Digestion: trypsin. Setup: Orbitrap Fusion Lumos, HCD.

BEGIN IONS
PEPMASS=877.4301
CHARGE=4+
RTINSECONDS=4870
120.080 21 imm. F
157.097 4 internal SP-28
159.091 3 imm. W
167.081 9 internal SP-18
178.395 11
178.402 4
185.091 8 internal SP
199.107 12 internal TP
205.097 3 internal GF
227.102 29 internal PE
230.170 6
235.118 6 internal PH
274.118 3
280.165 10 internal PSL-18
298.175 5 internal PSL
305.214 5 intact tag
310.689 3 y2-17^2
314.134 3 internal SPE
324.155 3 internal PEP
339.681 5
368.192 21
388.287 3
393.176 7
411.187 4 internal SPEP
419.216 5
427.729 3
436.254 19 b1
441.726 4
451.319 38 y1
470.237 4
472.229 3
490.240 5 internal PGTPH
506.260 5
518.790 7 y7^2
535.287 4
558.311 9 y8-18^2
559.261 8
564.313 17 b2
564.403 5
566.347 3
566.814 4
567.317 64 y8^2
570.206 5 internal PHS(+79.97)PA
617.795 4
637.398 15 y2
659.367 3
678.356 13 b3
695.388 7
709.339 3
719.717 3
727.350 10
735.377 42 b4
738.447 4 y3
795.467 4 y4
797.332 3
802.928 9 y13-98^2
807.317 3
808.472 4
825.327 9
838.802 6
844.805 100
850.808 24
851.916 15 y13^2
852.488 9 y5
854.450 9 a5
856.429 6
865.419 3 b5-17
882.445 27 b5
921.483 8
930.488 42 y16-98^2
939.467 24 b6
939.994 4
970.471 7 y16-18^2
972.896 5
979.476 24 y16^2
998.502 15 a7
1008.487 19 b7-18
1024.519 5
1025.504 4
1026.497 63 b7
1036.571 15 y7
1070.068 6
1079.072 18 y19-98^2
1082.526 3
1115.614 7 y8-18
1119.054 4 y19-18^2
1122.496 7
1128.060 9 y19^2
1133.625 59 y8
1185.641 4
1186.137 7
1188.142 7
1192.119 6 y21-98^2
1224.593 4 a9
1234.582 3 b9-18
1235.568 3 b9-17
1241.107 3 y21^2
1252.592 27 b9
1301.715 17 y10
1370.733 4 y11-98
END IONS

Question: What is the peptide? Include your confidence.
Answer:
* (+304.21)-MQNGFGSPEPSLPGTPHS(+79.97)PAPPSGGTWK(+304.21) | almost certain

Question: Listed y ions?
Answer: y1, y2, y3, y4, y5, y7, y8, y10, y13, y16, y19 and y21.

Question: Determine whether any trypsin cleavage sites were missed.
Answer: Missed sites: 0.

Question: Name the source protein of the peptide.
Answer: Zinc finger protein 687 (ZNF687, Q8N1G0), residues 123 to 150.

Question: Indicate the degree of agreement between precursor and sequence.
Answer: Computed m/z 877.4319, giving -2.1 ppm error.